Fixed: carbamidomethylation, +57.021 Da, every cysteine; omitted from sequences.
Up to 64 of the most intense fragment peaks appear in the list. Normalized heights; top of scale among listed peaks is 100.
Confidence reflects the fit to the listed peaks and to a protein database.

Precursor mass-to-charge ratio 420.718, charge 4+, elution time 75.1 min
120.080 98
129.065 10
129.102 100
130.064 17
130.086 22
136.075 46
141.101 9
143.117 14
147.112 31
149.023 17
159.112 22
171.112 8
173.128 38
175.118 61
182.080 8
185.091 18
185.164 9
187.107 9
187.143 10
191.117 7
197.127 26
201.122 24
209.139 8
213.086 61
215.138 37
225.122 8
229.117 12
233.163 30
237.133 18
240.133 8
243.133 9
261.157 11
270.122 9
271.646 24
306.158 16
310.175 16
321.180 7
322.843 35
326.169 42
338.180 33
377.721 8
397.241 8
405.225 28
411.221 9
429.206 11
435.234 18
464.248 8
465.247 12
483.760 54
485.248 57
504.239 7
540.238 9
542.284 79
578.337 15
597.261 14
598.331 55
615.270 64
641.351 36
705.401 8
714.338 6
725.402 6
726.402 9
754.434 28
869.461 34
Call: KQGDEGVPDLVHVMR
Confidence in the match: 0.99
Chemical formula: C71H118N22O23S | Bond coverage: 10 of 14 | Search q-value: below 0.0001 | Neutral mass: 1678.843 Da | Order taken from the database: K1-D4, E5-G6
Peak annotations: [(120.080, "b2-H2O^2+"), (542.284, "y4"), (615.270, "b6"), (213.086, "int. PD"), (175.118, "y1"), (483.760, "y8^2+"), (326.169, "int. PDL"), (641.351, "y5"), (322.843, "y8^3+"), (869.461, "y7"), (405.225, "y3"), (754.434, "y6"), (197.127, "int. VP"), (201.122, "int. DL-CO"), (271.646, "y4^2+"), (435.234, "y7^2+"), (185.091, "int. PD-CO"), (237.133, "int. VH"), (306.158, "y2"), (597.261, "b6-H2O"), (229.117, "int. DL"), (429.206, "b4"), (540.238, "b5-H2O"), (209.139, "int. VH-CO"), (377.721, "y6^2+"), (240.133, "b2-NH3"), (321.180, "y5^2+"), (714.338, "b7")]

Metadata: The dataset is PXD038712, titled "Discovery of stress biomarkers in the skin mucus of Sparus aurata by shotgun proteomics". Origin (species): Sparus aurata. Sample details: material: skin mucus; treatment: hypoxia. For digestion, trypsin was used. Instrument | Q Exactive.